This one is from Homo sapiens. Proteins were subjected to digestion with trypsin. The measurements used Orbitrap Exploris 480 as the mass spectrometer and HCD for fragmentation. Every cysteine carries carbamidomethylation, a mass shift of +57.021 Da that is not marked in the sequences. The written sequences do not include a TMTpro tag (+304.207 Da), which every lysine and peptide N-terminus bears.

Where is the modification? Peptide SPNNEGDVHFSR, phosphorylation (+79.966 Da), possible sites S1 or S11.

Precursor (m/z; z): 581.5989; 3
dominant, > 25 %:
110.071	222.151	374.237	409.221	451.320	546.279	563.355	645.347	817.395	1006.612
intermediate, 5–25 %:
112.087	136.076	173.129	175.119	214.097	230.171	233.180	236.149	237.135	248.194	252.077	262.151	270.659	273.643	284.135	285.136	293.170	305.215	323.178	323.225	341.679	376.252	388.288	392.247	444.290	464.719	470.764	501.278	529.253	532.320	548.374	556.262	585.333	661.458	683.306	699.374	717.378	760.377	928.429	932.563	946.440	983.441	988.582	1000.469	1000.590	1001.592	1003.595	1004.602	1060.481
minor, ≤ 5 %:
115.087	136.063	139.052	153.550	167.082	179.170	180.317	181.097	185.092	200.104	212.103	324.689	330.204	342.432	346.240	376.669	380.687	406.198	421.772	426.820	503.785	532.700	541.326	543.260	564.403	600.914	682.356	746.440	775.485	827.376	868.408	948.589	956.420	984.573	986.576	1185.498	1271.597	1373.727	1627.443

S1 bears the modification, and the peptide is S(ph)PNNEGDVHFSR. The ions y3 at 409.221, y4 at 546.279 and y5 at 645.347 fit S1 and not S11.

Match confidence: 0.99
Annotated peaks:
mz,ion
110.071,immonium H
112.087,immonium R-NH3
175.119,y1
262.151,y2
273.643,y4^2
305.215,tag ion
323.178,y5^2
380.687,y6^2
409.221,y3
464.719,y8-H2O^2
529.253,y4-NH3
546.279,y4
585.333,b3-H3PO4
645.347,y5
683.306,b3
699.374,b4-H3PO4
760.377,y6
817.395,y7
928.429,y8-H2O
946.440,y8
1000.469,b7-H3PO4
1060.481,y9